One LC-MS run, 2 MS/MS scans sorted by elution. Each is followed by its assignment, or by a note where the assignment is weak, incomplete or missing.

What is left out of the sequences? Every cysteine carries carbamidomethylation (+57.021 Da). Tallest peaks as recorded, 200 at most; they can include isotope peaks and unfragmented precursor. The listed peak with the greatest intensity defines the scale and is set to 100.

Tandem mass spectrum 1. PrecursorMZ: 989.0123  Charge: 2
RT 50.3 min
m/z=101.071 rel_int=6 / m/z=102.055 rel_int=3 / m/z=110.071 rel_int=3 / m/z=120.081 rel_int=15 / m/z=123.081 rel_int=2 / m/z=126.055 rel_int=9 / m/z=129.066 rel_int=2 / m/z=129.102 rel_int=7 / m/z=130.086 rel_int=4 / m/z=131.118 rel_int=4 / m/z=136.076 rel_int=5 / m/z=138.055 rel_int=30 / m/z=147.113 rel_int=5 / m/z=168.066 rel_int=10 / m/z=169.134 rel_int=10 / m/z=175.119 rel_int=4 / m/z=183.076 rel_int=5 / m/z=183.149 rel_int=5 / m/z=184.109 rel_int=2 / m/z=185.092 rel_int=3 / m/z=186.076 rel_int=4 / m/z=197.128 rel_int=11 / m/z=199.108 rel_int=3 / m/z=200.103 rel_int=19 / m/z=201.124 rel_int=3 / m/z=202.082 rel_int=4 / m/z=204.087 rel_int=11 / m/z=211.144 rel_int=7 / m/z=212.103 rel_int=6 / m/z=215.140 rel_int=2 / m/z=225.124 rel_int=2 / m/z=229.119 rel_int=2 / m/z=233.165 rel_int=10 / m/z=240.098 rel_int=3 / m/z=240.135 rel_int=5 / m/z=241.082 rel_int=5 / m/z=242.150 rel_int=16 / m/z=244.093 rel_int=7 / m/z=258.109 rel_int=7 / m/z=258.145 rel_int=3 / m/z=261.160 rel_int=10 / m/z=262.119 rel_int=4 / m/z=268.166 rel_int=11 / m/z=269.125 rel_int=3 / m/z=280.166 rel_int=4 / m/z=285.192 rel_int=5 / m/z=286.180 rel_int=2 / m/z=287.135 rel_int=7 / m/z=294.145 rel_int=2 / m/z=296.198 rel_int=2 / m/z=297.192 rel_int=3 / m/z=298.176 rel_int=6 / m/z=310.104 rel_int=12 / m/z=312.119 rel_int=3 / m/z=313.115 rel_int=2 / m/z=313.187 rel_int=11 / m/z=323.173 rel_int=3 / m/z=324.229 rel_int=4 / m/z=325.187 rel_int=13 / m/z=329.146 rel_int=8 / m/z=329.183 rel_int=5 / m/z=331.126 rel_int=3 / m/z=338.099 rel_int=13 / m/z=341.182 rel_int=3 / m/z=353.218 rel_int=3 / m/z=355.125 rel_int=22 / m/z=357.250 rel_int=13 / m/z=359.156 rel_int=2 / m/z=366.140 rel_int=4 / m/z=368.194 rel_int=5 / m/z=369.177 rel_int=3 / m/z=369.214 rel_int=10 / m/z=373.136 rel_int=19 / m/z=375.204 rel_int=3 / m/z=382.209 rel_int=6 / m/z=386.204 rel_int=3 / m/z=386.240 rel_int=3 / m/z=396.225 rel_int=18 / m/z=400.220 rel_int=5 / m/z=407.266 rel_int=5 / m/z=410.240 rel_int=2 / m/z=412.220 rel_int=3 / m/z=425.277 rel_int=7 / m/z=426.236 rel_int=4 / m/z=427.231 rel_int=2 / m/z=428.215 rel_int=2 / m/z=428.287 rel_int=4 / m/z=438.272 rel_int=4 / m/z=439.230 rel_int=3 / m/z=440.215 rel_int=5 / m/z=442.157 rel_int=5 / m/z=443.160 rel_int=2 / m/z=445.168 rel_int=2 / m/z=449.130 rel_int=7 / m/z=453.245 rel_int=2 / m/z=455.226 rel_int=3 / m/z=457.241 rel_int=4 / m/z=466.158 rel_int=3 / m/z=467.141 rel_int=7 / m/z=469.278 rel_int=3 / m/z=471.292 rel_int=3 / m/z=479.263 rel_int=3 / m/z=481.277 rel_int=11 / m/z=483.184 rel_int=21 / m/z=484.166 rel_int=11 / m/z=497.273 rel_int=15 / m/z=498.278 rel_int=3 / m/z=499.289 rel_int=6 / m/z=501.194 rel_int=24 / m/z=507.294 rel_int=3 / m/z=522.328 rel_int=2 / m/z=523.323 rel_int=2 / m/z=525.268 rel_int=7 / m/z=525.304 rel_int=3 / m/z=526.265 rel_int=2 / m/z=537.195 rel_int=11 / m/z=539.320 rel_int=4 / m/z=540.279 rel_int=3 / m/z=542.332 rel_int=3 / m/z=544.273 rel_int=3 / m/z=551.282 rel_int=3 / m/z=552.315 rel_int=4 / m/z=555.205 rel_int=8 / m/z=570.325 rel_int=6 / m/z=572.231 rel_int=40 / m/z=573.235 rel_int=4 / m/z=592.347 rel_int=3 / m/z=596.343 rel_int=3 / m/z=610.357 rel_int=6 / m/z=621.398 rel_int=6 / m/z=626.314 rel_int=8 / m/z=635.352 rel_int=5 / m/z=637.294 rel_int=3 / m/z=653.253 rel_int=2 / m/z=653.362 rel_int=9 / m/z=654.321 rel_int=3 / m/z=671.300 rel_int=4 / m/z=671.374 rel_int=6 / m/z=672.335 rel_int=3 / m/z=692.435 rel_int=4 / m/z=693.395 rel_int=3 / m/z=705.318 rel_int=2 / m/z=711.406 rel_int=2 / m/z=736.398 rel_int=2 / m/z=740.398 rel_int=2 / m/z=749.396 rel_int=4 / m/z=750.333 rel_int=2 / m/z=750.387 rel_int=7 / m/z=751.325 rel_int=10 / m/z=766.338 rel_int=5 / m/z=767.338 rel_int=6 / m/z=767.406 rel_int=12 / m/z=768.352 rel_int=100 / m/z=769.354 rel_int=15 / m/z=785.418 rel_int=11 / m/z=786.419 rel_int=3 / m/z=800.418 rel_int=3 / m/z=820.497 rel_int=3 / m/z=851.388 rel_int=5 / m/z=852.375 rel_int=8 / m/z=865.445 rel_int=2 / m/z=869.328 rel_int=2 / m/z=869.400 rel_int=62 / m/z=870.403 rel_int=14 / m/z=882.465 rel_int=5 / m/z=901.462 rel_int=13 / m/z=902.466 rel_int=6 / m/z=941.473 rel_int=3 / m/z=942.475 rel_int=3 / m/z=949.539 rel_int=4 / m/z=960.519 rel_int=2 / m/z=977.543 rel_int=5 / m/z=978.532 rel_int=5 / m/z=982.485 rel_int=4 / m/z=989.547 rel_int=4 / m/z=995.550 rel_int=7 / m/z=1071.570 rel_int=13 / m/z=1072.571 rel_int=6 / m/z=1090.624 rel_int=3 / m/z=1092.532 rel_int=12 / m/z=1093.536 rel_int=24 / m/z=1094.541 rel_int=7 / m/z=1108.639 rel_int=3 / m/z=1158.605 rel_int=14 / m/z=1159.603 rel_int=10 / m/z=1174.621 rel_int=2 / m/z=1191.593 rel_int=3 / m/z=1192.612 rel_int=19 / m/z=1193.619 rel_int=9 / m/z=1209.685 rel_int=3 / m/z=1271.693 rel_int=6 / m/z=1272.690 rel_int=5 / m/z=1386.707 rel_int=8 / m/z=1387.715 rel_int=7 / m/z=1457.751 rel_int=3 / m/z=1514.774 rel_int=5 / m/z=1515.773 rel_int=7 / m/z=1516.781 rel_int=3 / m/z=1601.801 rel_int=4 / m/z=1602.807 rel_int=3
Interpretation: IQASVATNPIITPVAQEN[Ammonia-loss]Q, less likely; or IQASVATNPIITPVAQENQ[Ammonia-loss], less likely
The peaks do not settle the modification site.
Measured neutral mass: 1976.010 Da
Explained peaks, taking the likeliest candidate: Q immonium at 101.071; E immonium at 102.055; y1-H2O at 129.066; int PV-CO at 169.134; int PI-CO at 183.149; int NP-CO at 184.109; int PV at 197.128; int TP at 199.108; int QA at 200.103; int PI at 211.144; int NP at 212.103; int IT at 215.140; b2-NH3 at 225.124; int QE-H2O at 240.098; int ASV-H2O at 240.135; b2 at 242.150; y2 at 244.093; int QE at 258.109; int ASV at 258.145; int PVA at 268.166; int QAS-H2O at 269.125; int TPV-H2O at 280.166; a3 at 285.192; int QAS at 287.135; int TPV at 298.176; b3 at 313.187; int PII at 324.229; int NPI at 325.187; int AQE at 329.146; int ASVA at 329.183; y3-H2O at 355.125; int TPVA at 369.214; y3 at 373.136; b4-H2O at 382.209; int QASV at 386.204; int PVAQ at 396.225; b4 at 400.220; int PIIT at 425.277; int TNPI at 426.236; int VAQE at 428.215; int NPII at 438.272; a5 at 471.292; b5-H2O at 481.277; y4-H2O at 483.184; y4-NH3 at 484.166; b5 at 499.289; y4 at 501.194; int PIITP at 522.328; int PVAQE at 525.268; a6 at 542.332; b6-H2O at 552.315; y5-NH3 at 555.205; b6 at 570.325; y5 at 572.231; y5+i at 573.235; int PIITPV at 621.398; b7-H2O at 653.362; y6 at 671.300; b7 at 671.374; y7-NH3 at 751.325; b8-H2O at 767.406; y7 at 768.352; y7+i at 769.354; b8 at 785.418; b8+i at 786.419; y8-H2O at 851.388; y8-NH3 at 852.375; b9-NH3 at 865.445; y8 at 869.400; y8+i at 870.403; b9 at 882.465; b10-H2O at 977.543; b10-NH3 at 978.532; y9 at 982.485; b10 at 995.550; b11-H2O at 1090.624; b11 at 1108.639; y11-H2O at 1174.621; y11 at 1192.612; y11+i at 1193.619; b12 at 1209.685

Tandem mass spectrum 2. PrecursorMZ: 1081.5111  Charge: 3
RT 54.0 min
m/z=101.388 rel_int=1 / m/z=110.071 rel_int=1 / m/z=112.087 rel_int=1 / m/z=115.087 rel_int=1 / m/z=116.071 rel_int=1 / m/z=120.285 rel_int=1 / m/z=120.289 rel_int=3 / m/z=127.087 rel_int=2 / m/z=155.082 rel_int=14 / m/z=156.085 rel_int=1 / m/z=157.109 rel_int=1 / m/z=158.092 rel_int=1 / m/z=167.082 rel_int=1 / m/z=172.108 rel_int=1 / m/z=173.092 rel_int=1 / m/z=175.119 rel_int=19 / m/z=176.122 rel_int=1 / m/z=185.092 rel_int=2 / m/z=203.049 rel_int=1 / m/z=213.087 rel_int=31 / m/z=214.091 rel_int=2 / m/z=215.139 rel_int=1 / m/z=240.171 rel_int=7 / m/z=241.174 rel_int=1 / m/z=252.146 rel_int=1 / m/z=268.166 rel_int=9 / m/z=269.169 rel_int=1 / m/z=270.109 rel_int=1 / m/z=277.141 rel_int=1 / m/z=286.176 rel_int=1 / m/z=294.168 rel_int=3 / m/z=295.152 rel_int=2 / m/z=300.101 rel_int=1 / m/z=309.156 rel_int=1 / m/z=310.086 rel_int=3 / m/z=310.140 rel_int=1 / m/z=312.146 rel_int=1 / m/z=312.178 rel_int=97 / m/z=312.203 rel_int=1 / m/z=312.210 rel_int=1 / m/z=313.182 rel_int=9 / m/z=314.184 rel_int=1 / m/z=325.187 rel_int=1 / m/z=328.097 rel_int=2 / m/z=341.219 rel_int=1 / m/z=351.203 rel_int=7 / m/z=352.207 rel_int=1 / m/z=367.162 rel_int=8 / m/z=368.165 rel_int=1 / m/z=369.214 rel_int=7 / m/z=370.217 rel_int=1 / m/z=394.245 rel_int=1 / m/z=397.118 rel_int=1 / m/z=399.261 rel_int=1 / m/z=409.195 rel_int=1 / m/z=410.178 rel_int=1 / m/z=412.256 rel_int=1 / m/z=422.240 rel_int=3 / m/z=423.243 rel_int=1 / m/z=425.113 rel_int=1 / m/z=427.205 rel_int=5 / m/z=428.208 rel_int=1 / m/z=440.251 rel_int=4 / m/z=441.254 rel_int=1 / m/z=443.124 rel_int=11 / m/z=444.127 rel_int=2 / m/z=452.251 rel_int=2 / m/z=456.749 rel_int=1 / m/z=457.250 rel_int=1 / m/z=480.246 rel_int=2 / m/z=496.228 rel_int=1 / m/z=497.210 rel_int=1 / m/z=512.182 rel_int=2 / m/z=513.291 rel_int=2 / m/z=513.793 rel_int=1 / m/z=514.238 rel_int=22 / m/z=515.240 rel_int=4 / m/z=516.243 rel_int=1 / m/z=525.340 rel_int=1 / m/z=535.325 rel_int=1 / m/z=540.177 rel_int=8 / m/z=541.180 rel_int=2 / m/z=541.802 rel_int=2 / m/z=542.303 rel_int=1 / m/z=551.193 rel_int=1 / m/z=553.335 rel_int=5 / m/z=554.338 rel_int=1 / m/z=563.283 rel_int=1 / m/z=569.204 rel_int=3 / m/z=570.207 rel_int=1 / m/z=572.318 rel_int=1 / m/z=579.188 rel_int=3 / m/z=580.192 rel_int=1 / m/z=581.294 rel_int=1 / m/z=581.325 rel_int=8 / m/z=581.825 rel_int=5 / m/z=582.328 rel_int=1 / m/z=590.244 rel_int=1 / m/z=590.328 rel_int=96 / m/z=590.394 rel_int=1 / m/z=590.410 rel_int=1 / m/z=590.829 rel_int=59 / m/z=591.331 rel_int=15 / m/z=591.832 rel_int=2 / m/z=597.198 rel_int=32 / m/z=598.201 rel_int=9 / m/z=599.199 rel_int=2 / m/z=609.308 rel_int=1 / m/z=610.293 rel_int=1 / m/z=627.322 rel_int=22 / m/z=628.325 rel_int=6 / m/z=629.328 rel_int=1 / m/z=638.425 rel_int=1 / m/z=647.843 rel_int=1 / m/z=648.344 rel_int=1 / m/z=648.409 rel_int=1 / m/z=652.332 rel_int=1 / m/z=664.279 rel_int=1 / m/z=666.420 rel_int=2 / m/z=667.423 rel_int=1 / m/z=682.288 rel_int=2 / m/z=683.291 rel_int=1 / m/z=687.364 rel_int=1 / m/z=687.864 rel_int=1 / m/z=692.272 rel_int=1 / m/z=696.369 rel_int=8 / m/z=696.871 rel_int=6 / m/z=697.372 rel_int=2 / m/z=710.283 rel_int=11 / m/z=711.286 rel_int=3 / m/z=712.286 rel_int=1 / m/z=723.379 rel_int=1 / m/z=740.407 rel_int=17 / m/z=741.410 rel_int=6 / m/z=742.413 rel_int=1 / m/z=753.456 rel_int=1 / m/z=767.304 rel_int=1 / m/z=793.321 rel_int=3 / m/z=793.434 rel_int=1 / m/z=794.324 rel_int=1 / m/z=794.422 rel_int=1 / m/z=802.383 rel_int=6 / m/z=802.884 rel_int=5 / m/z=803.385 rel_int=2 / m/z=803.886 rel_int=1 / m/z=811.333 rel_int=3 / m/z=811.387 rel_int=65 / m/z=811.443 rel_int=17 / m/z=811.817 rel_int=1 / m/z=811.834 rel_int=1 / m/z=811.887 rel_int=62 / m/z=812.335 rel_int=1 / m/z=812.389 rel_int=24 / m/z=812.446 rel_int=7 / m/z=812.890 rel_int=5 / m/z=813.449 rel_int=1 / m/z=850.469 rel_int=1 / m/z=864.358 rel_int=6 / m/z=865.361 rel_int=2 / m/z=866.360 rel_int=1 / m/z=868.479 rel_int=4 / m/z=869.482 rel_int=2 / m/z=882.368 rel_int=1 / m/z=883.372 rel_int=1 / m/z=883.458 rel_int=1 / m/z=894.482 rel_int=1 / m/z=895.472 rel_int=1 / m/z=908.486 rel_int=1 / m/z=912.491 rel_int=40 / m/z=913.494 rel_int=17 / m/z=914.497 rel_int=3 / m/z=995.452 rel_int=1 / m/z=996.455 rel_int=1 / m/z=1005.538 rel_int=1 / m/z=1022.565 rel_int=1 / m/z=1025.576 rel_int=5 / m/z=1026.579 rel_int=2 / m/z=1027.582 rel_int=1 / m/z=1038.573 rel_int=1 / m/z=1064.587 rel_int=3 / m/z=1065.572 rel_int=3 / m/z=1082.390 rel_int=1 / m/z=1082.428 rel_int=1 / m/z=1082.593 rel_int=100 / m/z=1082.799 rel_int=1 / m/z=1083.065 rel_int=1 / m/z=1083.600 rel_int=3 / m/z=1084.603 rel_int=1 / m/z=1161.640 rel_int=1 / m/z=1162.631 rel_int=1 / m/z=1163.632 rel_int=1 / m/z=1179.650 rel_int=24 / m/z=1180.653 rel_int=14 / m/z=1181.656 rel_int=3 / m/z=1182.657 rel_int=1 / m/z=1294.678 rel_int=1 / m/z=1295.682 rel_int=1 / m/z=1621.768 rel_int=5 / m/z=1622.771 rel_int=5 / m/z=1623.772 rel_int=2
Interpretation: NGTAHGNSTHPM[Oxidation]HSRCSPDPGLTALLSDHR via the M+3 peak, about even; or N[Deamidated]GTAHGNSTHPM[Oxidation]HSRCSPDPGLTALLSDHR via the M+2 peak, less likely; or NGTAH[Oxidation]GNSTHPMHSRCSPDPGLTALLSDHR via the M+3 peak, less likely
Measured neutral mass: 3241.511 Da (M+3 peak)
Explained peaks, taking the likeliest candidate: H immonium at 110.071; R-NH3 immonium at 112.087; int PG-CO at 127.087; int PG at 155.082; int PG+i at 156.085; y1-H2O at 157.109; y1-NH3 at 158.092; int SP-H2O at 167.082; int TA at 173.092; y1 at 175.119; y1+i at 176.122; int SP at 185.092; int PD at 213.087; int PD+i at 214.091; int LT at 215.139; int PGL at 268.166; int PGL+i at 269.169; int DPG at 270.109; int LTA at 286.176; y2-H2O at 294.168; y2-NH3 at 295.152; int PDP at 310.140; y2 at 312.178; y2+i at 313.182; y2+2i at 314.184; int PDPG at 367.162; int PDPG+i at 368.165; int PGLT at 369.214; int PGLT+i at 370.217; int LTAL at 399.261; y3-H2O at 409.195; y3-NH3 at 410.178; y3 at 427.205; y3+i at 428.208; int PGLTA at 440.251; int PGLTA+i at 441.254; y8(2+) at 456.749; y8(2+)+i at 457.250; int PDPGL at 480.246; y4-H2O at 496.228; y4-NH3 at 497.210; y9(2+) at 513.291; y9(2+)+i at 513.793; y4 at 514.238; y4+i at 515.240; y4+2i at 516.243; y10(2+) at 541.802; y10(2+)+i at 542.303; int PGLTAL at 553.335; int PGLTAL+i at 554.338; int PDPGLT at 581.294; y11-H2O(2+) at 581.325; y11-H2O(2+)+i at 581.825; y11-H2O(2+)+2i at 582.328; y11(2+) at 590.328; y11(2+)+i at 590.829; y11(2+)+2i at 591.331; y11(2+)+3i at 591.832; y5-H2O at 609.308; y5-NH3 at 610.293; y5 at 627.322; y5+i at 628.325; y5+2i at 629.328; y12(2+) at 647.843; y12(2+)+i at 648.344; y13-H2O(2+) at 687.364; y13-H2O(2+)+i at 687.864; y13(2+) at 696.369; y13(2+)+i at 696.871; y13(2+)+2i at 697.372; y6-NH3 at 723.379; y6 at 740.407; y6+i at 741.410; y6+2i at 742.413; y7-H2O at 793.434; y7-NH3 at 794.422; y15-NH3(2+) at 811.387; y7 at 811.443; y8-H2O at 894.482; y8-NH3 at 895.472; y8 at 912.491; y8+i at 913.494; y8+2i at 914.497; y9 at 1025.576; y9+i at 1026.579; y9+2i at 1027.582; y10-H2O at 1064.587; y10-NH3 at 1065.572; y11-H2O at 1161.640; y11-NH3 at 1162.631; y11-NH3+i at 1163.632; y11 at 1179.650; y11+i at 1180.653; y11+2i at 1181.656; y11+3i at 1182.657; y12 at 1294.678; y12+i at 1295.682; y15-NH3 at 1621.768; y15-NH3+i at 1622.771; y15-NH3+2i at 1623.772

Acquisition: Organism of origin: Mus musculus. Sample conditions: material: blood plasma. Peptides were produced with trypsin as the protease. Tandem mass spectra were obtained by HCD.